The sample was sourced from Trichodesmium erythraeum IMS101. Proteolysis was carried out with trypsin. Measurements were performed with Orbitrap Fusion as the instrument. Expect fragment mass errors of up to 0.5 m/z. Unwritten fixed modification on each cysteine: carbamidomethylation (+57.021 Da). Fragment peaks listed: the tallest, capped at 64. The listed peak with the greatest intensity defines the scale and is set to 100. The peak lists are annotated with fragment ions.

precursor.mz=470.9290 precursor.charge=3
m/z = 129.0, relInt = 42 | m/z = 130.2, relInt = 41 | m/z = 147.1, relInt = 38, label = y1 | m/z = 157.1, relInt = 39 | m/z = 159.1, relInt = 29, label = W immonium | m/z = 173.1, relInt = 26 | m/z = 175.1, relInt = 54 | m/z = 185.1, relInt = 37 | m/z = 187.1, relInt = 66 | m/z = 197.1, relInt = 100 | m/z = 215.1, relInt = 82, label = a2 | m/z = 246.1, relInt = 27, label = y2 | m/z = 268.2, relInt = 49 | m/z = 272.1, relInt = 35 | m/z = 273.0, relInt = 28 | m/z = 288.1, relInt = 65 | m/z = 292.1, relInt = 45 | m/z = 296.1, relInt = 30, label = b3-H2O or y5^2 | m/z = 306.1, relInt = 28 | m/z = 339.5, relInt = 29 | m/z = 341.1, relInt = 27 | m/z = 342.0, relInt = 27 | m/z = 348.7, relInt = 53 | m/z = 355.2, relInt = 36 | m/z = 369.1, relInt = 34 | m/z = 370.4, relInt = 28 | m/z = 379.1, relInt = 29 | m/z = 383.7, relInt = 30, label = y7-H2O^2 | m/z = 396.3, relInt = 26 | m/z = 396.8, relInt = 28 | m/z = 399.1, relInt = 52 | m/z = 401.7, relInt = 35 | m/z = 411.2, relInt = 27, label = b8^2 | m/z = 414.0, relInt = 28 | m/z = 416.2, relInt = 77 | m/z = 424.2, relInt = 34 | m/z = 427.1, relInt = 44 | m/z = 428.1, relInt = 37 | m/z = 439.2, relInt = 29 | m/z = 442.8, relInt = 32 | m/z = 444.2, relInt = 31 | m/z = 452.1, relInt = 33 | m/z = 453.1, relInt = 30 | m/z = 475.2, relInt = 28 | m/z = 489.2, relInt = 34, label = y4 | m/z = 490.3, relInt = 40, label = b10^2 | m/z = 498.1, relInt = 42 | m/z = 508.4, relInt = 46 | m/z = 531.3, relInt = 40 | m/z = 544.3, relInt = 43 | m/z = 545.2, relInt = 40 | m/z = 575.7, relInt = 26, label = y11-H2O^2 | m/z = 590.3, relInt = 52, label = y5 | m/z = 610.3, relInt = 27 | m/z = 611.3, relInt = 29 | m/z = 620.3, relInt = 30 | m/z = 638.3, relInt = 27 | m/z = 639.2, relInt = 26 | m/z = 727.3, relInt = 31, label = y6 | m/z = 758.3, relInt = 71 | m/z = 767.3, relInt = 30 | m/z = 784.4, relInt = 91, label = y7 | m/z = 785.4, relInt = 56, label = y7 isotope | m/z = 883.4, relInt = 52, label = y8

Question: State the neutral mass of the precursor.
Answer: 1409.765 Da, where the mass equals 3 times (m/z − 1.00728).

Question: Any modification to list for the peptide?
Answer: Negative.

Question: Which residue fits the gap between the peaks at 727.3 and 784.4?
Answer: The gap is 57.1, which matches glycine (G), residue mass 57.0.

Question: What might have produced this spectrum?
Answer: EIATLVGHTGWVK, secure, 99%